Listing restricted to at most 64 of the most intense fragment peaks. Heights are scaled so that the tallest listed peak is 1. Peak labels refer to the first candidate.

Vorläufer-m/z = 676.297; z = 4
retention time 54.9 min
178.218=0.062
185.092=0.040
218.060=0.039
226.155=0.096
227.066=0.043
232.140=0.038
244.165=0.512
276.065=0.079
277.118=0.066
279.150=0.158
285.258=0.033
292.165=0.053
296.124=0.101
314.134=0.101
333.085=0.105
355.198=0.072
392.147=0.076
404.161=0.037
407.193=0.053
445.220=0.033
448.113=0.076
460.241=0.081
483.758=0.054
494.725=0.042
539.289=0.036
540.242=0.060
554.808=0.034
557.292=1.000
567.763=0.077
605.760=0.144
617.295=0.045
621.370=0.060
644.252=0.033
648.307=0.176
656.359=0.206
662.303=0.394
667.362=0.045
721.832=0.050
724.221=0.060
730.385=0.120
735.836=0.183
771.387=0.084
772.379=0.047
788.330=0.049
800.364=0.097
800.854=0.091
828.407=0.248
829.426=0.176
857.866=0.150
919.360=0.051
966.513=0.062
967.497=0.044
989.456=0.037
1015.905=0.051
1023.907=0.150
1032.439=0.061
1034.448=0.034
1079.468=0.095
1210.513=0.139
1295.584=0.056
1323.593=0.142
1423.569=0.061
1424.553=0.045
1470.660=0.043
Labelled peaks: 244.165 y2 +PK, 460.241 y4 +SE, 557.292 y5 +P, 279.150 y5(2+), 656.359 y6 +V, 771.387 y7 +D, 828.407 y8 +G, 494.725 y9(2+) +C[Carbamidomethyl], 292.165 b2 +YK, 407.193 b3 +D, 1079.468 b9, 540.242 b9(2+), 1210.513 b10 +M, 605.760 b10(2+), 1323.593 b11 +I, 662.303 b11(2+), 1470.660 b12 +F, 735.836 b12(2+), 800.364 b13(2+) +E, 857.866 b14(2+) +D, 1023.907 b17(2+) +C[Carbamidomethyl]GD, 226.155 y2-H2O, 355.198 y3-H2O, 185.092 int. PS, 218.060 int. C[Carbamidomethyl]G, 276.065 int. DC[Carbamidomethyl], 277.118 int. FE, 296.124 int. PSE-H2O, 314.134 int. PSE, 333.085 int. DC[Carbamidomethyl]G, 392.147 int. FED, 448.113 int. DC[Carbamidomethyl]GD
Rank 1: YKDSAQRDDMIFEDC[Carbamidomethyl]GDVPSEPK
Confidence in the match: 0.99
Chemical formula: C113H172N30O43S2
Calculated mass: 2701.1636 Da
Share of listed intensity explained: 72%
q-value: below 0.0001
Neutral mass: 2701.159 Da

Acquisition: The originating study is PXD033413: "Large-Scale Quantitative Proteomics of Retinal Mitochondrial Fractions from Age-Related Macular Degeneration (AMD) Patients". The biological source of the sample is Homo sapiens. Digestion protease: trypsin. Measured on Orbitrap Fusion Lumos.